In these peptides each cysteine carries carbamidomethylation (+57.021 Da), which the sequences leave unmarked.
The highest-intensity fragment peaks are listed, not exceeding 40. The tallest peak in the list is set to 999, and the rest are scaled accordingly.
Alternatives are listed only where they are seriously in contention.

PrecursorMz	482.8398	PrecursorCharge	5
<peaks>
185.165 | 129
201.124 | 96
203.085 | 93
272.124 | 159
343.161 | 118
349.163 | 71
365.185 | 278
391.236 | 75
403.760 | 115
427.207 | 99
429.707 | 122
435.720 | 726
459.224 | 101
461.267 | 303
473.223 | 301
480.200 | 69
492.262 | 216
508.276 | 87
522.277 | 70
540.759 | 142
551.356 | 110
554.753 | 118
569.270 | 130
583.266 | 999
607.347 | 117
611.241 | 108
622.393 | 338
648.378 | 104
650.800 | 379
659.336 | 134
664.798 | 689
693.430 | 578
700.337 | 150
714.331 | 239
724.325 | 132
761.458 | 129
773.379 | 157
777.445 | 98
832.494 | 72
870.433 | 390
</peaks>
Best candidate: TARREDESYGYVLPNHMMLK
Estimated confidence: high
Precursor error: +2.4 ppm; Explained intensity: 58%; Cleavages seen: 12 of 19; Organism: Homo sapiens; Observed mass: 2409.163 Da
Fragment ions: 391.236 = y3 +MLK, 522.277 = y4 +M, 659.336 = y5 +H, 773.379 = y6 +N, 870.433 = y7 +P, 435.720 = y7(2+), 492.262 = y8(2+) +L, 365.185 = b6(2+), 429.707 = b7(2+) +E, 473.223 = b8(2+) +S, 554.753 = b9(2+) +Y, 583.266 = b10(2+) +G, 664.798 = b11(2+) +Y, 714.331 = b12(2+) +V, 427.207 = y7-NH3(2+), 349.163 = int PNH, 480.200 = int PNHM, 611.241 = int PNHMM, 724.325 = int PNHMML

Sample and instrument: Taxonomy: Homo sapiens. The sample: strain: U2OS; treatment: untreated; time: 0 h; extract: His10-SUMO-2 conjugate purification (denaturing). Proteolytic enzyme: trypsin. The experiment used HCD for fragmentation.